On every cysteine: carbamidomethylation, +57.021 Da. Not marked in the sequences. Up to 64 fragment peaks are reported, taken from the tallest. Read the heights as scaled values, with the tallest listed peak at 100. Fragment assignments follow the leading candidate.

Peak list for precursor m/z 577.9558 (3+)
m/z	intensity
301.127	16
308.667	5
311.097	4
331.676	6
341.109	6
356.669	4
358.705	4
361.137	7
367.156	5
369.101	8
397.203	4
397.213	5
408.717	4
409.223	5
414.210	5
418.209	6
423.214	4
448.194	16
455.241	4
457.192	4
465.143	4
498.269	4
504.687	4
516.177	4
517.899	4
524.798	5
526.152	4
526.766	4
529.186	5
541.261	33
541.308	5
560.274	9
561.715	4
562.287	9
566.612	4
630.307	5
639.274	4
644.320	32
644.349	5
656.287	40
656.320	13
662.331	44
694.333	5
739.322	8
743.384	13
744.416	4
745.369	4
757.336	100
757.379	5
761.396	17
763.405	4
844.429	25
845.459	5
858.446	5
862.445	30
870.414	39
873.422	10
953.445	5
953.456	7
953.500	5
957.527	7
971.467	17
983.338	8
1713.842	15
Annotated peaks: y(7) (757.336) | b(5) (662.331) | y(6) (656.287) | y(8) (870.414) | y(5) (541.261) | b(5)-H2O (644.320) | b(7) (862.445) | b(7)-H2O (844.429) | y(9) (971.467) | b(6) (761.396) | b(2) (301.127) | b(3) (448.194) | b(6)-H2O (743.384) | y(7)-H2O (739.322) | y(9)-H2O (953.456) | TDGS internal (361.137) | b(8)-H2O (957.527) | y(10)-H2O^2+ (526.766)
Putative peptide: YHFITVTLTDGSSYK
ID confidence: very high, 99%
PTMs: none; Calculated mass: 1730.8516 Da; Precursor mass error: -3.4 ppm; Matched intensity: 64%; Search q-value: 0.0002; Source protein: Large ribosomal subunit protein bL31 (rpmE, B8H4M5); Protein positions: 9-23; Species: Caulobacter vibrioides; Precursor neutral mass: 1730.846 Da

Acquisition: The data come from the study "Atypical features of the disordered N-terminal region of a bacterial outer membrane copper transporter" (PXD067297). The specimen is from Caulobacter vibrioides NA1000. The sample: strain: NA1000; medium: PYE. enzyme=trypsin. The peptides were measured on timsTOF Pro.